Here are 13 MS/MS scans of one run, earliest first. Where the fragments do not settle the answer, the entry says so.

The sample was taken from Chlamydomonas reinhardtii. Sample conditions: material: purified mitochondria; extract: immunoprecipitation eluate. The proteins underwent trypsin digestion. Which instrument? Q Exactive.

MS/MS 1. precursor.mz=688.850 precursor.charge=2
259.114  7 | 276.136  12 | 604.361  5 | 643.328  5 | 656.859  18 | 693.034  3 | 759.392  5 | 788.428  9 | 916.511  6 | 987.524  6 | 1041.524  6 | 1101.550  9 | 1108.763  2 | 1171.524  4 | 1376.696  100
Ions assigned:
y7	788.428
y9 +AQ	987.524
y10 +N	1101.550
b2 +M[Oxidation]K	276.136
b7	759.392
b2-NH3	259.114
precursor	1376.696
Hits: {"M[Oxidation]KNAQVAVEQSR": "90%"}
Bond coverage: 4 of 11
Protein's organism: Chlamydomonas reinhardtii

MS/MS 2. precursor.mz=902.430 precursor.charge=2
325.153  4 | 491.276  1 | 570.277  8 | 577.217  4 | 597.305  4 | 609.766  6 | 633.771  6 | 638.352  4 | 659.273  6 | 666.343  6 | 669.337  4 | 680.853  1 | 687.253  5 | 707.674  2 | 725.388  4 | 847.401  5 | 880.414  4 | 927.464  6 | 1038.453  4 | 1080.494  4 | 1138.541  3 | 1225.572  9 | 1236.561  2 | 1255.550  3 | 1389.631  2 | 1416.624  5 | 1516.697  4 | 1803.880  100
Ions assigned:
y6	638.352
y7 +S	725.388
y12	1138.541
y14 +NH	1389.631
b6	666.343
b14	1416.624
precursor	1803.880
Hits: {"IMVANHPDSGGSSYVAAK": "90%"}
Bond coverage: 5 of 17
Protein's organism: Chlamydomonas reinhardtii

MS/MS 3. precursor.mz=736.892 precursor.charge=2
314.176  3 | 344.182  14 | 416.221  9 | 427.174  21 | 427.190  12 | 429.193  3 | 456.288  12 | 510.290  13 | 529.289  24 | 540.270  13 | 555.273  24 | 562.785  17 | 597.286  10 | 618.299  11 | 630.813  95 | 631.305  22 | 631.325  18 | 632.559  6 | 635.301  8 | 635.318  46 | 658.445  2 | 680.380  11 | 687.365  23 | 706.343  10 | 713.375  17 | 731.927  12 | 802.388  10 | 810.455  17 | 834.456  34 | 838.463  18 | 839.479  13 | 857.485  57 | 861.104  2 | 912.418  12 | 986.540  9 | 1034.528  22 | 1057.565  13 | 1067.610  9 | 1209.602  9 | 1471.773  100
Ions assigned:
y5	635.318
y6 +A	706.343
y7 +K	834.456
y9 +AE	1034.528
y11^2 +PE	630.813
y12^2 +L	687.365
b5	510.290
b8 +EKA	838.463
y5-NH3	618.299
b11-H2O	1209.602
internal-PEAEK	555.273
Hits: {"VLPEAEKAPYEAR": "99%"}
Bond coverage: 7 of 12
Protein's organism: Chlamydomonas reinhardtii

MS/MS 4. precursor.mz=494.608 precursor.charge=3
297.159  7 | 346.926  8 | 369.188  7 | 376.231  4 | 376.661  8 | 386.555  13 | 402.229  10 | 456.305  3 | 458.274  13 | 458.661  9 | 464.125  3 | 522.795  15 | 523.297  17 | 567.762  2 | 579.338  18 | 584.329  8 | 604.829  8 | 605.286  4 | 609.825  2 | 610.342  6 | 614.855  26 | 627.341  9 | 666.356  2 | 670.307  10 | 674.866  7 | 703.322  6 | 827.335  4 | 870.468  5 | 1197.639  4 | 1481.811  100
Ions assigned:
y7^2	458.274
y8^2 +E	522.795
y9^2 +L	579.338
y10^2 +A	614.855
precursor	1481.811
y8^2 isotope	523.297
Hits: {"[Gln->pyro-Glu]-QAAALEKEREVVR": "90%"}
Bond coverage: 4 of 12
Protein's organism: Chlamydomonas reinhardtii

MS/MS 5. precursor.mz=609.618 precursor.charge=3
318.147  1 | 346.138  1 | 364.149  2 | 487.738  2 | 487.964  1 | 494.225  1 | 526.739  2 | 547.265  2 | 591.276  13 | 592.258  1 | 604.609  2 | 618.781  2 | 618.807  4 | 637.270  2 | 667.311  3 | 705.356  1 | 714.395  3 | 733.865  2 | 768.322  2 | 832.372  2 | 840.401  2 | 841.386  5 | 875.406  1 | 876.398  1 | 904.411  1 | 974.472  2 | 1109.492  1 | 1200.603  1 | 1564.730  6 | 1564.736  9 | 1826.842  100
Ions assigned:
y4	494.225
y5 +P	591.276
y13	1564.736
y14^2 +D	840.401
b3 +FDT	364.149
b5 +C[Carbamidomethyl]L	637.270
b10^2	618.781
b11^2 +P	667.311
b3-H2O	346.138
b7-H2O	904.411
precursor	1826.842
Hits: {"FDTC[Carbamidomethyl]LREEGKPMMGR": "90%"}
Bond coverage: 6 of 14
Protein's organism: Chlamydomonas reinhardtii

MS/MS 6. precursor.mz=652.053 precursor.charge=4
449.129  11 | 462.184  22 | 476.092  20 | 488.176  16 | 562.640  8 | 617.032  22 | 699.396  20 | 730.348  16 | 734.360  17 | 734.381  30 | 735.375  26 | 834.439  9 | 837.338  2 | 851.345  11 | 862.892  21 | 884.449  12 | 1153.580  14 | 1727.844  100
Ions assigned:
y7	884.449
y10 +PAT	1153.580
y13^2 +VTN	734.381
y15 +PY	1727.844
b4	449.129
y6-NH3	730.348
Hits: {"M[Oxidation]ADDMAQVPYVTNPATHSMREPK": "45%", "MADDM[Oxidation]AQVPYVTNPATHSMREPK": "15%"}
These differ only in where the modification sits.

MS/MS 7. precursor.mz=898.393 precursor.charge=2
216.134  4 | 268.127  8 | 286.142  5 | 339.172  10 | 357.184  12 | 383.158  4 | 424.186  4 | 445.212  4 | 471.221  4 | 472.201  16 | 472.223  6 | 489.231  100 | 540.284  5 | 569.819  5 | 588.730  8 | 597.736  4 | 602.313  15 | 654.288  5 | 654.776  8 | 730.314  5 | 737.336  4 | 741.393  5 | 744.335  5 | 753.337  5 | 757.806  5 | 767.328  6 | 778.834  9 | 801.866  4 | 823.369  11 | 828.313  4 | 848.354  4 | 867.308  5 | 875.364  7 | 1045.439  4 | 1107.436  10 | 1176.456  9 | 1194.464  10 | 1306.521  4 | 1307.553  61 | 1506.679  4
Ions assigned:
y5	489.231
y6 +L	602.313
b7	730.314
b10 +DDF	1107.436
b11 +S	1194.464
b11^2	597.736
b12 +L	1307.553
b12^2	654.288
b14^2 +PT	753.337
y5-H2O	471.221
y5-NH3	472.201
b8-NH3	828.313
b11-H2O	1176.456
b11-H2O^2	588.730
b14-H2O^2	744.335
b16-H2O^2	823.369
internal-PTS	286.142
Hits: {"DGSEANRDDFSLPTSAN": "90%"}
Bond coverage: 5 of 16
Protein's organism: Chlamydomonas reinhardtii

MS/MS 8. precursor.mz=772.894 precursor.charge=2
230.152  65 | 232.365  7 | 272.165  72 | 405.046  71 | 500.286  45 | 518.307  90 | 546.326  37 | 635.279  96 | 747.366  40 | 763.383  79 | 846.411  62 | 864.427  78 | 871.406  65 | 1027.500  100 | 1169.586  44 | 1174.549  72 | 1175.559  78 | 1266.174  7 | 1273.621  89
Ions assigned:
y5	635.279
y6 +K	763.383
y7 +T	864.427
y8 +Y	1027.500
y9 +F	1174.549
y10 +V	1273.621
b3 +SAL	272.165
b5 +VF	518.307
y7-H2O	846.411
b5-H2O	500.286
internal-TK	230.152
y9 isotope	1175.559
Hits: {"SALVFYTKEEAMR": "99%"}
Bond coverage: 6 of 12

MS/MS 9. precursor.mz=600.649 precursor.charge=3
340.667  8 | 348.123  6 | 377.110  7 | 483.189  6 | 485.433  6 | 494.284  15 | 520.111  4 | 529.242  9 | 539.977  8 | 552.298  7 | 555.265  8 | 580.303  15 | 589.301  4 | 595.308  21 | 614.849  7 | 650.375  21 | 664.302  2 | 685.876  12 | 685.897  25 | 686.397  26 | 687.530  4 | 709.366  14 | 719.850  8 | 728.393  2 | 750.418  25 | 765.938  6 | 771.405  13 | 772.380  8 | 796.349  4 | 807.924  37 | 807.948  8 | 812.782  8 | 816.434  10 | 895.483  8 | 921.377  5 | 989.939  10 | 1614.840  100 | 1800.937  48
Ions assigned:
y8^2	494.284
y10^2 +LQ	614.849
y11^2 +A	650.375
y12^2 +A	685.897
y13^2 +E	750.418
y14 +D	1614.840
y14^2	807.924
b5-H2O	483.189
b8-NH3	796.349
y12^2 isotope	686.397
Hits: {"GQDEAALQSRIEEVVR": "90%"}
Bond coverage: 6 of 15

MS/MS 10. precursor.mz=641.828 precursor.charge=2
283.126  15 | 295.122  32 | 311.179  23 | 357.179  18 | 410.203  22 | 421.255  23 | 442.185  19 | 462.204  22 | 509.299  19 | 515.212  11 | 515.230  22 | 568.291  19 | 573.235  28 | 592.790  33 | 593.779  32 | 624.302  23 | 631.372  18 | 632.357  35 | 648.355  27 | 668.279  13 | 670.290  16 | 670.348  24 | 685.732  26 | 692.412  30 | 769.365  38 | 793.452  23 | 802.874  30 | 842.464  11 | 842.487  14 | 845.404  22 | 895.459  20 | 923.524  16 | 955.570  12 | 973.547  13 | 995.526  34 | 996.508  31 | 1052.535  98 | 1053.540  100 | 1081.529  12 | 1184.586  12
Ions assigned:
y3 +FVR	421.255
y6 +ALS	692.412
y7 +T	793.452
y9 +DS	995.526
y10 +G	1052.535
b6-H2O	573.235
y10 isotope	1053.540
Hits: {"VMGDSTALSFVR": "90%"}
Bond coverage: 5 of 11
Protein's organism: Chlamydomonas reinhardtii

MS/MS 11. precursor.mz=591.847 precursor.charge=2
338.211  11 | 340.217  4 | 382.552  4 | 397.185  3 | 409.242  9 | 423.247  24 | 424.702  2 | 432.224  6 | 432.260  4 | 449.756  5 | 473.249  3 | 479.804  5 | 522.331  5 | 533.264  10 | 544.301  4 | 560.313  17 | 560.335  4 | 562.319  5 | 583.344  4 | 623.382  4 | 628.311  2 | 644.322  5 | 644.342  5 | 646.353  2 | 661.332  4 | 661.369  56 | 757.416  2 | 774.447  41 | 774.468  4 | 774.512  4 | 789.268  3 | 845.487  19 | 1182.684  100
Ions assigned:
y3 +ERK	432.260
y4 +Q	560.313
y5 +T	661.369
y6 +L	774.447
y7 +A	845.487
y7^2	423.247
b3 +[Gln->pyro-Glu]-QLL	338.211
b4 +A	409.242
b5 +L	522.331
b6 +T	623.382
y5-NH3	644.342
y6-NH3	757.416
precursor-NH3^2	583.344
precursor	1182.684
Hits: {"[Gln->pyro-Glu]-QLLALTQERK": "99%"}
Bond coverage: 5 of 9
Protein's organism: Chlamydomonas reinhardtii

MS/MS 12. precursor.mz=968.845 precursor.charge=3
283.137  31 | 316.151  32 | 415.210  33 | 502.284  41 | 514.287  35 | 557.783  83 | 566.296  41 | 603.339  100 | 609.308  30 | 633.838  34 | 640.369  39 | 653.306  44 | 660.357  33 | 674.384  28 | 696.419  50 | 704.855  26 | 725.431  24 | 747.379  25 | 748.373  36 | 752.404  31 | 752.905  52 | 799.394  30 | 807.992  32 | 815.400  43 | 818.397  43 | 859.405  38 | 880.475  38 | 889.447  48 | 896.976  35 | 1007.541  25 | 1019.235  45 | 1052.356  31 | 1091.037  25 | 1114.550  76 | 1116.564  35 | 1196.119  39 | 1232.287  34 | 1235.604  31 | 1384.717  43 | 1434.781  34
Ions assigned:
y8	818.397
y9 +A	889.447
y12 +PGA	1114.550
y12^2	557.783
y24^2	1091.037
y26^2 +PL	1196.119
b5	514.287
b15	1434.781
internal-SVE	316.151
Hits: {"VVSVEPLPEALAAASSPATPGAAADADSALR": "60%"}

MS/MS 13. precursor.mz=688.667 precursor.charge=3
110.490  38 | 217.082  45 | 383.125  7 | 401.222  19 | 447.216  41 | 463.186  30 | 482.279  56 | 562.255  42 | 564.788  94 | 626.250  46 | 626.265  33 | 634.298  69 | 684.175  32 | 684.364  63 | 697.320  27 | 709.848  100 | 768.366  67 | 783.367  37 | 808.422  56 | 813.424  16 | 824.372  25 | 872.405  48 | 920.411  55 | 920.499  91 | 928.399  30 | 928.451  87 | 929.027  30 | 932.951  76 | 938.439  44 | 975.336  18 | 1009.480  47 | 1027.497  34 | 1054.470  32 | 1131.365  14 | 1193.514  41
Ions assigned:
y4	482.279
y6 +AM	684.364
y9 +VDE	1027.497
y12^2 +EYV	709.848
y13^2 +F	783.367
y16^2 +LDA	932.951
b9	938.439
y9-H2O	1009.480
b9-H2O	920.411
internal-DAFE	463.186
Hits: {"AAGLDAFEYVVDEAMVHAR": "90%"}
Bond coverage: 7 of 18
Protein's organism: Chlamydomonas reinhardtii